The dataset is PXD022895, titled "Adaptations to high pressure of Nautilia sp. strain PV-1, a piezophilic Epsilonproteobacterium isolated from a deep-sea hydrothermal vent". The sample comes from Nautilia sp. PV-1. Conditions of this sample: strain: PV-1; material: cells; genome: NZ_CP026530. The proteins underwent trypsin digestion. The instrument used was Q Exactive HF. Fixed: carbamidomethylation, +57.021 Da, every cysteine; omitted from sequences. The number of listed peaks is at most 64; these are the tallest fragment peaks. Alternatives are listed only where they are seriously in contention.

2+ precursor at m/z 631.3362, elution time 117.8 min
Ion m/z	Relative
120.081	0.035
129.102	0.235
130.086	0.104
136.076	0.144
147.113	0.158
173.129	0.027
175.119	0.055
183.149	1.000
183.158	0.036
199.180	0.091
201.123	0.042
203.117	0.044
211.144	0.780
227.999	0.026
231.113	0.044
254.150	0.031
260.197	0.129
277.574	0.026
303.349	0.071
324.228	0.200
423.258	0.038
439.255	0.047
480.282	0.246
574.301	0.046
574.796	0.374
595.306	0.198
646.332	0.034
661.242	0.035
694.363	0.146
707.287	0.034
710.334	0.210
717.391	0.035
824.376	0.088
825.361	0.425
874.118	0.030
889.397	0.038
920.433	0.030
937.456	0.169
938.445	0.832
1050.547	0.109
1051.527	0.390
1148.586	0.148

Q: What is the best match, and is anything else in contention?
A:
1. LPIIDDN(+0.98)GYLK [confident, 99%]

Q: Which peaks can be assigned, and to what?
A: 147.113 -> y1 | 260.197 -> y2 | 423.258 -> y3 | 480.282 -> y4 | 595.306 -> y5 | 710.334 -> y6 | 825.361 -> y7 | 938.445 -> y8 | 1051.527 -> y9 | 1148.586 -> y10 | 574.796 -> y10++ | 211.144 -> b2 | 324.228 -> b3 | 129.102 -> y1-H2O | 130.086 -> y1-NH3 | 920.433 -> y8-H2O | 183.149 -> a2 | 439.255 -> internal PIID | 136.076 -> immonium Y